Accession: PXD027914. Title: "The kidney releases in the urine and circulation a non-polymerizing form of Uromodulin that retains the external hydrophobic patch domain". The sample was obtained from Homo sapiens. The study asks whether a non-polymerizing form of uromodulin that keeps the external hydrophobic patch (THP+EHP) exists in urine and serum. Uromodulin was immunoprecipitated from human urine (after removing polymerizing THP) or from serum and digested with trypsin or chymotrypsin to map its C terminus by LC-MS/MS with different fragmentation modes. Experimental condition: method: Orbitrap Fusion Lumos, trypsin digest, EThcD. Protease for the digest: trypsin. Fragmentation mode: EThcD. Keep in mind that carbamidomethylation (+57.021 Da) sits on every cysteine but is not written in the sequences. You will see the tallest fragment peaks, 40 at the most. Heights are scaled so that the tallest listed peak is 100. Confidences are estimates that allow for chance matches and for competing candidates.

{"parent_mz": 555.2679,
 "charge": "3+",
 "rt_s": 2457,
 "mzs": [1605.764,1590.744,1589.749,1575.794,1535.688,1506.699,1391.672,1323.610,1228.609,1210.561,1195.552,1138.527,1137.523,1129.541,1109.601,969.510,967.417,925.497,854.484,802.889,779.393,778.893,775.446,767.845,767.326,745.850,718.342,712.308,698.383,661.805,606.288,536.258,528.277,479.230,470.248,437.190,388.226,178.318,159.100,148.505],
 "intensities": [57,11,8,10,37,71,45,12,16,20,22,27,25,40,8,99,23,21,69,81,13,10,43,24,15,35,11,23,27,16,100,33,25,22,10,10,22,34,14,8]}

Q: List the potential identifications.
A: LDPQGAVRDCVYDR - 0.99

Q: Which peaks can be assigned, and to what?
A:
m/z 712.308: y5
m/z 1210.561: y10
m/z 718.342: y12(2+)
m/z 479.230: y12(3+)
m/z 159.100: z1
m/z 437.190: z3
m/z 536.258: z4
m/z 967.417: z7
m/z 1137.523: z9
m/z 661.805: z11(2+)
m/z 767.845: z13(2+)
m/z 528.277: c5
m/z 698.383: c7
m/z 854.484: c8
m/z 969.510: c9
m/z 1129.541: c10
m/z 1228.609: c11
m/z 1391.672: c12
m/z 1506.699: c13
m/z 1138.527: z9+1
m/z 1195.552: z10+1
m/z 1323.610: z11+1
m/z 1535.688: z13+1
m/z 470.248: c4-1